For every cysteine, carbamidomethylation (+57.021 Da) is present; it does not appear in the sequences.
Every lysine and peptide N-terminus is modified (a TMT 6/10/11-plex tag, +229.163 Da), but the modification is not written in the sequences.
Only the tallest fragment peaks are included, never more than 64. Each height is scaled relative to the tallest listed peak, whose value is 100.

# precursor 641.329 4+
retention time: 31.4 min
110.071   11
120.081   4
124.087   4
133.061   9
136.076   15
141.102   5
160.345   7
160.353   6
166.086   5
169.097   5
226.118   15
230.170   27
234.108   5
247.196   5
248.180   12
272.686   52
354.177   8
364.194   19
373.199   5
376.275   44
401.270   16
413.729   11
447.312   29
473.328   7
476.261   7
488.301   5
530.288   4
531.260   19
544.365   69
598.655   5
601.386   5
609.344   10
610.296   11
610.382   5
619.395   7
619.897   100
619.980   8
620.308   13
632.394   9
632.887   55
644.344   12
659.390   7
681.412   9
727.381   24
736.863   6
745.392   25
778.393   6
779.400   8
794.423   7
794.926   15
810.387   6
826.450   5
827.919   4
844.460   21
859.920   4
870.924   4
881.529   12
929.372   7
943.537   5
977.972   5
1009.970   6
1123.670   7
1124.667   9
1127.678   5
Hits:
1. DADITVVM[+15.9949]GVNHQDYDPAK [0.99]
Modifications: oxidation on M8 | Bonds covered: 11 of 18 | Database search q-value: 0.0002 | Protein: Glyceraldehyde-3-phosphate dehydrogenase (gap, A0A6P1ZHM0) | Position in protein: 123-141
Ion assignments: y3+ (544.365), y3++ (272.686), y1+ (376.275), y2+ (447.312), cleaved tag (230.170), b5+ (745.392), b5-H2O+ (727.381), b6+ (844.460), b3+ (531.260), Imm-Y (136.076), b4+ (644.344), Imm-H (110.071), y4+ (659.390), b16++ (1009.970), y12++ (810.387), y11++ (736.863), b7+ (943.537), internal PA-CO (141.102), b6-H2O+ (826.450), internal PA (169.097), b14++ (870.924), y13++ (859.920), y13-CH4SO++ (827.919)

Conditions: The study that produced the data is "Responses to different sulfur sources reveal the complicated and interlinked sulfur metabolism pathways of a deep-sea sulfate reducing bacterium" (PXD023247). Sample origin: Oceanidesulfovibrio marinus. Sample details: run type: fraction series; strain: CS1; material: cells. enzyme=trypsin. MS/MS on Q Exactive Plus, fragmentation by HCD.